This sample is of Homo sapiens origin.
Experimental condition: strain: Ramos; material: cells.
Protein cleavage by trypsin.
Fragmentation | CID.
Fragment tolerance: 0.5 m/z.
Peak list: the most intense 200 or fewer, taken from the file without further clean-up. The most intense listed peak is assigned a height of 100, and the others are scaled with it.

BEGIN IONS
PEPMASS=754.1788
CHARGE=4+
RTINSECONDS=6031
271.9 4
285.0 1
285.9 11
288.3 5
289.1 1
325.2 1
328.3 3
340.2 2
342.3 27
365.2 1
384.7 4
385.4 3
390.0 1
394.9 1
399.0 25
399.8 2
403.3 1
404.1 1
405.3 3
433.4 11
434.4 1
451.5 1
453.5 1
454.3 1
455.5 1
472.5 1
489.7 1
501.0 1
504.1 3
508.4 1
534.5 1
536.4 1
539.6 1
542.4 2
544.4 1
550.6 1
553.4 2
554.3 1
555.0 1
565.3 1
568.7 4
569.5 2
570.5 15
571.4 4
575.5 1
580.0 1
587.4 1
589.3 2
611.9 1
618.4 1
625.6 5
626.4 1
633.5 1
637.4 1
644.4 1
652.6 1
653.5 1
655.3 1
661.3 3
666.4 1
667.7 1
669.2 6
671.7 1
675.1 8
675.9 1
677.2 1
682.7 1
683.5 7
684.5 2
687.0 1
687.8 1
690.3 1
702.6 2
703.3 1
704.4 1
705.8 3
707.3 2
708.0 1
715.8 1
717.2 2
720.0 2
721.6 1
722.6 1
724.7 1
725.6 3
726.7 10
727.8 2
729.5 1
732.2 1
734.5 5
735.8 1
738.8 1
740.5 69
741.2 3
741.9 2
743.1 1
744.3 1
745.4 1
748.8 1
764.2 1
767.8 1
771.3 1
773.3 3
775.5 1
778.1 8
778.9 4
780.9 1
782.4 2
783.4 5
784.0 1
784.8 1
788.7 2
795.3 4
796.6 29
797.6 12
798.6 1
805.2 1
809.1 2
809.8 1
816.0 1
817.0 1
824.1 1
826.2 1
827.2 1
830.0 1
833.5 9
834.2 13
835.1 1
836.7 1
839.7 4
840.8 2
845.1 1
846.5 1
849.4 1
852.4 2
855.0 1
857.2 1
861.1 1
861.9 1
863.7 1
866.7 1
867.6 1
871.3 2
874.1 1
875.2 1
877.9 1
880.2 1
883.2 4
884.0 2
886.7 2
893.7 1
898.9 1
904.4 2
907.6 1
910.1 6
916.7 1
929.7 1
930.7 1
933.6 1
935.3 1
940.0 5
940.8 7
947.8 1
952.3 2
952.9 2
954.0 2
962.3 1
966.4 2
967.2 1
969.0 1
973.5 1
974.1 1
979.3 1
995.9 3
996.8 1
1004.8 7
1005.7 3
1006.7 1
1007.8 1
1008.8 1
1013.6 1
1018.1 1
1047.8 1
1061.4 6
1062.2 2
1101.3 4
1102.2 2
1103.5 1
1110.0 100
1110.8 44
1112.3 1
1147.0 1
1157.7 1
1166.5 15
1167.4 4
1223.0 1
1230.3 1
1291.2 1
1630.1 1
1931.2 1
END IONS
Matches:
1. [+304.2071]-QHIIPLENVTIDSIK[+304.2071]DEGDLR (99%)
Modifications: a TMTpro tag on the N-terminus and a TMTpro tag on K15
Theoretical neutral mass: 3012.6741 Da
Share of listed intensity explained: 57%
Bond coverage: 11 of 20
From protein: Pleckstrin homology domain-containing family F member 2 (PLEKHF2, Q9H8W4)
Measured neutral mass: 3012.686 Da
Order not shown by the fragments: P5-L6, E7-V9, S13-D16, E17-D19, L20-R21
Peak labels: 285.9 b2++, 288.3 y2, 342.3 b3++, 385.4 y3-H2O, 399.0 b4++, 405.3 a1, 433.4 b1, 434.4 b1 13C, 504.1 b6++, 542.4 a2, 553.4 b2-NH3, 570.5 b2, 589.3 y5, 669.2 y9++, 675.1 b9++, 683.5 b3, 684.5 b3 13C, 725.6 b10++, 726.7 y10++, 740.5 y17+++, 778.1 y18+++, 796.6 b4, 797.6 b4 13C, 833.5 y12++, 839.7 b12++, 1004.8 y15++, 1110.0 y17++, 1166.5 y18++